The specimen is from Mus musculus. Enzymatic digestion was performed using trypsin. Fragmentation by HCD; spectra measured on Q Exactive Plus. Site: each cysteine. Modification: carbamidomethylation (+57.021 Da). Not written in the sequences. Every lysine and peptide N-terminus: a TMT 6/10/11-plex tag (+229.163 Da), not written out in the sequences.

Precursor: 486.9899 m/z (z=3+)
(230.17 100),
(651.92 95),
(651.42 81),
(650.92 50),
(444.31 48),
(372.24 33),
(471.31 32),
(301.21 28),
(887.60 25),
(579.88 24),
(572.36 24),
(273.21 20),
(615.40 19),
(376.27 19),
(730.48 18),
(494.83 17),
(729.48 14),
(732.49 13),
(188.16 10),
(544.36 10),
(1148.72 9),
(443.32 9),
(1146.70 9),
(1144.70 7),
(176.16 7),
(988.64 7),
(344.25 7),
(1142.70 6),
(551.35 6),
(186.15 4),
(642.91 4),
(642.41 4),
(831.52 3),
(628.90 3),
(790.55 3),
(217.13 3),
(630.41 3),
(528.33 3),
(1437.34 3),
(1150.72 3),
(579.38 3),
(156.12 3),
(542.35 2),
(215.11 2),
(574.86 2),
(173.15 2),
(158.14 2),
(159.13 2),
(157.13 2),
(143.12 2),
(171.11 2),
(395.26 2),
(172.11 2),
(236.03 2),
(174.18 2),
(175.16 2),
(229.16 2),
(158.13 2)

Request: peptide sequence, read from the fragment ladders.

The precursor m/z of 486.9899 at charge 3+ translates to a neutral mass of 1457.948 Da.

In the y series, reading runs from the C-terminus and begins at water plus a proton (19.018):
y1 376.27: +357.25 = K(+229.16)
y3 790.55: +414.28 = possibly G + K(+229.16)
y4 887.60: +97.05 = P
y5 988.64: +101.04 = T
The last y ion falls 470.32 short of MH+, which corresponds to possibly L/I + Q, after taking off the terminal +229.16

b series, read from the N-terminus, starting from a proton (1.007):
b1 301.21: +300.20 = A with the terminal +229.16
b2 372.24: +71.03 = A
b3 471.31: +99.07 = V
b4 572.36: +101.05 = T

Reading, N- to C-terminus: AAVTP[414.28]K (unresolved stretches are given as masses).

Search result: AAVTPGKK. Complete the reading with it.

Gap 414.28 -> GK(tmt) (414.279)
The whole peptide comes to 1457.954 Da, against 1457.948 measured.

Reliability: very strong, 99%
Fragment matches: {"intact tag": 230.17, "a(1)+": 273.21, "b(1)+": 301.21, "a(2)+": 344.25, "b(2)+": 372.24, "y(1)+": 376.27, "a(3)+": 443.32, "y(4)++": 444.31, "b(3)+": 471.31, "y(5)++": 494.83, "b(7)++": 542.35, "y(6)++": 544.36, "b(4)+": 572.36, "y(7)++": 579.88, "y(3)+": 790.55, "y(4)+": 887.60, "y(5)+": 988.64}